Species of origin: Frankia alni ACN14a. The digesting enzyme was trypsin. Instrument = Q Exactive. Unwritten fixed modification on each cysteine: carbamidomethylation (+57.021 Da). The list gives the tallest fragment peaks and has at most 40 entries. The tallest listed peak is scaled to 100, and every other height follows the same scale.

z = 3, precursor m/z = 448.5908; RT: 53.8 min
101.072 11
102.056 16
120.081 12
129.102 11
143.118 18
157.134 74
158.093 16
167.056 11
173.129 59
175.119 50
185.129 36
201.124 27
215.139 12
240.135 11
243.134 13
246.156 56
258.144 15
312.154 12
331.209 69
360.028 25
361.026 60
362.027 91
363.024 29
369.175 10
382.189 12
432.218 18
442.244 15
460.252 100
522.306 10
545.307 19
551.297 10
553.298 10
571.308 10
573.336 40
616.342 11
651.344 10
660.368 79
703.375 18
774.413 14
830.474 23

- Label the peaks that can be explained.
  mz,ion
175.119,y1
331.209,y3
460.252,y4
573.336,y5
660.368,y6
830.474,y8
185.129,b2
571.308,b6
158.093,y1-NH3
442.244,y4-H2O
553.298,b6-H2O
157.134,a2
173.129,int. SL-CO
201.124,int. SL
215.139,int. LE-CO
240.135,int. SLG-H2O
243.134,int. LE
258.144,int. SLG
102.056,immonium E

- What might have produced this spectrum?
  1. ALESLGISLEGVR, probability 99%

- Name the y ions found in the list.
  y1, y3, y4, y5, y6 and y8.

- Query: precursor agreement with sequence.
  Theoretical m/z 448.5892; mass error +3.7 ppm.